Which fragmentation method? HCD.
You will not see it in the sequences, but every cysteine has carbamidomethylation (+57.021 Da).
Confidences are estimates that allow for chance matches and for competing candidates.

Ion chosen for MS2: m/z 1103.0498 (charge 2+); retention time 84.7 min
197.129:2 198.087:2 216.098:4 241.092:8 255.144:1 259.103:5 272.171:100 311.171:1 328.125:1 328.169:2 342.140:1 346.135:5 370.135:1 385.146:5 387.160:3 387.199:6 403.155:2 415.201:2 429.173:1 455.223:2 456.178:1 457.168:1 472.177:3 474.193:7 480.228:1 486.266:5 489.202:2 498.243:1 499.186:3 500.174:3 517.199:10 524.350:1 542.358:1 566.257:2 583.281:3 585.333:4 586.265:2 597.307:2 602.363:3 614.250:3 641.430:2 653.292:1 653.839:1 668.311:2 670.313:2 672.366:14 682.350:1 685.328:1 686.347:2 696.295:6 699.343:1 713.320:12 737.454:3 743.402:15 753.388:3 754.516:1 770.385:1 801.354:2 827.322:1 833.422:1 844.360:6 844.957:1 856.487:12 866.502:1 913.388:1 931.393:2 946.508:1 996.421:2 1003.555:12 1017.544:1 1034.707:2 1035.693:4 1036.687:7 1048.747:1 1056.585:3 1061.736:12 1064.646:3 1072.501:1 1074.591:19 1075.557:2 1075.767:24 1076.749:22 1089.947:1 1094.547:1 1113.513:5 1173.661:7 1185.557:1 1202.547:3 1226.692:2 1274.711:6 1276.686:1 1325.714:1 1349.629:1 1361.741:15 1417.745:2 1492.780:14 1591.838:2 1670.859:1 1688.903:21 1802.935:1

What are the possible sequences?
(carb)-SQSGNPVMSTVAFLASVVDPR, probability 99%

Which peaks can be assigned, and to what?
y2 272.171
y3 387.199
y4 486.266
y5 585.333
y6 672.366
y7 743.402
y8 856.487
y9 1003.555
y10 1074.591
y11 1173.661
y12 1274.711
y13 1361.741
y14 1492.780
y15 1591.838
y16 1688.903
y16²⁺ 844.957
y17 1802.935
b2 259.103
b3 346.135
b4 403.155
b5 517.199
b6 614.250
b7 713.320
b8 844.360
b9 931.393
b12 1202.547
y2-NH3 255.144
y10-H2O 1056.585
b2-H2O 241.092
b3-H2O 328.125
b4-H2O 385.146
b5-H2O 499.186
b5-NH3 500.174
b7-NH3 696.295
b9-H2O 913.388
a5 489.202
a7 685.328
PV internal 197.129
QS-H2O internal 198.087
QS internal 216.098
NPV internal 311.171
PVM internal 328.169
QSGN internal 387.160
PVMS internal 415.201

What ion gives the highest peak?
The peak at m/z 272.171 belongs to y2, i.e. the last 2 residues (PR), charge 1+.

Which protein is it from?
SWI/SNF complex subunit SMARCC1 (SMARCC1, Q92922), residues 689 to 709 (other genes whose proteins hold it: 1).

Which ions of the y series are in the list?
y2, y3, y4, y5, y6, y7, y8, y9, y10, y11, y12, y13, y14, y15, y16 and y17.